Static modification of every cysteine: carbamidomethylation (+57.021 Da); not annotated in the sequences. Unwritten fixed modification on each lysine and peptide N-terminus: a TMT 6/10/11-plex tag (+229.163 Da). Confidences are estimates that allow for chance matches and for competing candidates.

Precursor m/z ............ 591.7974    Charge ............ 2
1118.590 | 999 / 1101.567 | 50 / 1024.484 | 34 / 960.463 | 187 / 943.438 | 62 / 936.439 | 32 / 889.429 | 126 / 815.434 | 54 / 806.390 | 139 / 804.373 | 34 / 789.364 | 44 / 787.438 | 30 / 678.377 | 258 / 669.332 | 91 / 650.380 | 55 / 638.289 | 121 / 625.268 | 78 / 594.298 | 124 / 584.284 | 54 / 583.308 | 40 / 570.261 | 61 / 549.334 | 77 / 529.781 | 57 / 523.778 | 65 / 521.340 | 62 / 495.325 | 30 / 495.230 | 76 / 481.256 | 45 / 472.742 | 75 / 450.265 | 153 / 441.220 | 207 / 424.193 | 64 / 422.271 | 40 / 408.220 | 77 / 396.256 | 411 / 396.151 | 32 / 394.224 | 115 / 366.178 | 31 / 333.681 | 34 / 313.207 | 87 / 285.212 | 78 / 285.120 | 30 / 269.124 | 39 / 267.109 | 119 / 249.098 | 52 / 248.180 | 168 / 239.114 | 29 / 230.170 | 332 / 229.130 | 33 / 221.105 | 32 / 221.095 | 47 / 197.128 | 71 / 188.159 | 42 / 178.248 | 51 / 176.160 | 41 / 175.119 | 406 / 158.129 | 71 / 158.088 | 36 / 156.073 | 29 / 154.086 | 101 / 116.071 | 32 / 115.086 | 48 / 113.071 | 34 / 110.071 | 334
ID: M(+15.99)HVEHER (prob. 0.99)
Modifications: oxidation on M1; Calculated monoisotopic mass: 1181.5814 Da; Error: -1.0 ppm; Share of listed intensity explained: 34%; Bond coverage: 5 of 6; Protein: Scaffold attachment factor B1 (SAFB, Q15424); Position in protein: 674-680; Organism: Homo sapiens; Precursor neutral mass: 1181.580 Da; Order not fixed by the main ion series: H5-E6
Identified fragments:
1118.590 | 999 (unknown) / 1101.567 | 50 (unknown) / 1024.484 | 34 (unknown) / 960.463 | 187 (unknown) / 943.438 | 62 (unknown) / 936.439 | 32 (unknown) / 889.429 | 126 (unknown) / 815.434 | 54 (b5-CH4SO) / 806.390 | 139 (y6) / 804.373 | 34 (unknown) / 789.364 | 44 (y6-NH3) / 787.438 | 30 (unknown) / 678.377 | 258 (b4-CH4SO) / 669.332 | 91 (y5) / 650.380 | 55 (unknown) / 638.289 | 121 (unknown) / 625.268 | 78 (unknown) / 594.298 | 124 (unknown) / 584.284 | 54 (unknown) / 583.308 | 40 (unknown) / 570.261 | 61 (y4) / 549.334 | 77 (b3-CH4SO) / 529.781 | 57 (unknown) / 523.778 | 65 (unknown) / 521.340 | 62 (unknown) / 495.325 | 30 (unknown) / 495.230 | 76 (unknown) / 481.256 | 45 (unknown) / 472.742 | 75 (unknown) / 450.265 | 153 (b2-CH4SO) / 441.220 | 207 (y3) / 424.193 | 64 (y3-NH3) / 422.271 | 40 (unknown) / 408.220 | 77 (unknown) / 396.256 | 411 (unknown) / 396.151 | 32 (internal EHE) / 394.224 | 115 (unknown) / 366.178 | 31 (internal HVE) / 333.681 | 34 (unknown) / 313.207 | 87 (unknown) / 285.212 | 78 (unknown) / 285.120 | 30 (unknown) / 269.124 | 39 (unknown) / 267.109 | 119 (unknown) / 249.098 | 52 (unknown) / 248.180 | 168 (unknown) / 239.114 | 29 (unknown) / 230.170 | 332 (intact tag) / 229.130 | 33 (unknown) / 221.105 | 32 (unknown) / 221.095 | 47 (unknown) / 197.128 | 71 (unknown) / 188.159 | 42 (unknown) / 178.248 | 51 (unknown) / 176.160 | 41 (unknown) / 175.119 | 406 (y1) / 158.129 | 71 (unknown) / 158.088 | 36 (unknown) / 156.073 | 29 (unknown) / 154.086 | 101 (unknown) / 116.071 | 32 (unknown) / 115.086 | 48 (unknown) / 113.071 | 34 (unknown) / 110.071 | 334 (immonium H)

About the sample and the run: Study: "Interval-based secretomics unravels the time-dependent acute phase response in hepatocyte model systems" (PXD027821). The biological material was derived from Homo sapiens. Sample conditions: material: secretome (cell culture supernatant). Digest: trypsin. The experiment used Q Exactive as its mass spectrometer.